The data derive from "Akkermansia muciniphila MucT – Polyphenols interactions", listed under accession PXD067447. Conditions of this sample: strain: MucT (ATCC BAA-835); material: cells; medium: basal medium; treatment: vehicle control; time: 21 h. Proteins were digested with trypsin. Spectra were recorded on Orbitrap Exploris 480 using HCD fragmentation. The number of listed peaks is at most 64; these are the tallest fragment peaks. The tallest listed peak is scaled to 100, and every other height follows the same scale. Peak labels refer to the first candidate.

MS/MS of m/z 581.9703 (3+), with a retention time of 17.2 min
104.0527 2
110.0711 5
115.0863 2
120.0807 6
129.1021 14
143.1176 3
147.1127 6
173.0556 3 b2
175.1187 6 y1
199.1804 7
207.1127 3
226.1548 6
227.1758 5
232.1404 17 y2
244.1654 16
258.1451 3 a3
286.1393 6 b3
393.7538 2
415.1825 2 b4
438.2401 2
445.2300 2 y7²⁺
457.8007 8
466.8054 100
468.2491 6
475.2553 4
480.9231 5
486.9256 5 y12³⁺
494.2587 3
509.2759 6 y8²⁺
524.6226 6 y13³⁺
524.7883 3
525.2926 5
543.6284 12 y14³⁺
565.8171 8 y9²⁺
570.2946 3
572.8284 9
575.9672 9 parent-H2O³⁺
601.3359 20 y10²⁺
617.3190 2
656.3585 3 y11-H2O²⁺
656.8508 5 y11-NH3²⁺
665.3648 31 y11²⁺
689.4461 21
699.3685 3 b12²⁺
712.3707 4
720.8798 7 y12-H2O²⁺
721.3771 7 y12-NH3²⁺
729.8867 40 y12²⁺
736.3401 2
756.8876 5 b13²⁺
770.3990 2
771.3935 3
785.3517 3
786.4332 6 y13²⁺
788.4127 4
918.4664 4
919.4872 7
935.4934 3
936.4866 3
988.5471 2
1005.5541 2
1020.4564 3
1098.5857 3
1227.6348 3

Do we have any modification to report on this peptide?
No.

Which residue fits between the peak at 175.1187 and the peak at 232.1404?
A residue mass of 57.0215, that of glycine (G), matches the observed gap of 57.0217.

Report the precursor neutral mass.
The value is 1742.889 Da, the product of (m/z − 1.00728) and 3.

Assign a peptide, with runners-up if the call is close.
DGLEQALKEREKDGR (confidence 99%)